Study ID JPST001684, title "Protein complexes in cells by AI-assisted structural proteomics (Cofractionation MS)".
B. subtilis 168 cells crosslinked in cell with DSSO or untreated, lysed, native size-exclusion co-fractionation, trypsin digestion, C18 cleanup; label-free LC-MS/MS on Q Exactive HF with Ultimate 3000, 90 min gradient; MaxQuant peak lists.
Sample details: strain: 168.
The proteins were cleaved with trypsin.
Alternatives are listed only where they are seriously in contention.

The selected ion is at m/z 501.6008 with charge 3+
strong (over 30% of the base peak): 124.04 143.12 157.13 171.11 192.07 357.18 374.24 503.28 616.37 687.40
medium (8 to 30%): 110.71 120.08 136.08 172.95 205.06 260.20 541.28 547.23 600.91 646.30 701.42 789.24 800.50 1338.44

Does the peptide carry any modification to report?
Negative.

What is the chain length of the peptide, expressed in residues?
Its length is 14 residues.

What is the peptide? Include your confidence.
GMEQTVAVAIENLK
Estimated probability: 0.85
Other contenders: GMEQAVTVAIENLK, probability 0.10
More than one sequence is compatible with the scan.

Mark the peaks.
260.20 → y2
357.18 → int. IEN
374.24 → y3
503.28 → y4
547.23 → b5
616.37 → y5
646.30 → b6
687.40 → y6

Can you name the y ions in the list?
y2, y3, y4, y5 and y6.

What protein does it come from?
60 kDa chaperonin (groEL, R9S5E1), residues 88 to 101.

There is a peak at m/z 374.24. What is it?
The peak at m/z 374.24 is y3: the last 3 residues (NLK), charge 1+.